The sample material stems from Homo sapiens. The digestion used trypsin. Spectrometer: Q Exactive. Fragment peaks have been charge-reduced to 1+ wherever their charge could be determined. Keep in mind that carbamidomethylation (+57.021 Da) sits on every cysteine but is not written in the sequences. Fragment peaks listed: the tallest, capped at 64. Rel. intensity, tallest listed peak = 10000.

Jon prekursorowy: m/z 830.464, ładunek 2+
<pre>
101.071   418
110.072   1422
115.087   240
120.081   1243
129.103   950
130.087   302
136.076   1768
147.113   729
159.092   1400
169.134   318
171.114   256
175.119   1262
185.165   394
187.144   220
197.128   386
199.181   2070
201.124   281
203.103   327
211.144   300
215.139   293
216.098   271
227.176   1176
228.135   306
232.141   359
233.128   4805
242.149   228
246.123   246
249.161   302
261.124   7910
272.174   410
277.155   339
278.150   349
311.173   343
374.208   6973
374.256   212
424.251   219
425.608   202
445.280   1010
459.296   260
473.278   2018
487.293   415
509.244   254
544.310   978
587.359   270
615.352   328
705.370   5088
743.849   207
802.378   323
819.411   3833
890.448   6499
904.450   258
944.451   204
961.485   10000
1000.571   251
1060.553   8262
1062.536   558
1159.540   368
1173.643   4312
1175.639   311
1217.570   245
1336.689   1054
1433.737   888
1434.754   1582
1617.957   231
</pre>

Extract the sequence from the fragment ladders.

With m/z 830.464 and charge 2+, the precursor has a neutral mass of 1658.913 Da.

The y series is read from the C-terminus and starts from water plus a proton (19.018):
y1 175.119: +156.101 = R
y2 232.141: +57.022 = G
y4 509.244: +277.103 = perhaps N + Y (order unknown)
y6 705.370: +196.126 = perhaps P + V (order unknown)
y7 819.411: +114.041 = N
y8 890.448: +71.037 = A
y9 961.485: +71.037 = A
y10 1060.553: +99.068 = V
y11 1173.643: +113.090 = L/I
y12 1336.689: +163.046 = Y
y13 1433.737: +97.048 = P
Delta (MH+ - last y): 226.18 = perhaps L/I + L/I

Starting from a proton (1.007), the b series reads from the N-terminus:
b2 227.176: +226.169 = perhaps L/I + L/I
b4 487.293: +260.117 = perhaps L/I + M(+15.99), or P + Y (order unknown)

These singly charged ions give only part of the sequence: [gap 226.169]PYLVAAN[gap 196.126][gap 277.103]GR. I and L are not distinguished.

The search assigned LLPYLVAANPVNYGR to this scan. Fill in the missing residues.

- LL: calculated 226.168, observed 226.169
- PV: calculated 196.121, observed 196.126
- NY: calculated 277.106, observed 277.103
Calculated mass 1658.914 Da; observed 1658.913 Da.

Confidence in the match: almost certain
Peak labels: y9 = 961.485, y10 = 1060.553, internal-PY = 261.124, internal-LPY = 374.208, y8 = 890.448, y6 = 705.370, internal-PY-CO = 233.128, y11 = 1173.643, y7 = 819.411, a2 = 199.181, internal-PYLV = 473.278, imm Y = 136.076, y1 = 175.119, b2 = 227.176, y12 = 1336.689, internal-PYLVA = 544.310, y13 = 1433.737, b4 = 487.293, internal-PV = 197.128, y2 = 232.141, internal-NPV = 311.173, internal-YL = 277.155, internal-PYLVAA = 615.352, y7-NH3 = 802.378, internal-PV-CO = 169.134, internal-YL-CO = 249.161, internal-LP = 211.144, a4 = 459.296, internal-VA = 171.114, y4 = 509.244, internal-VAA = 242.149, y9-NH3 = 944.451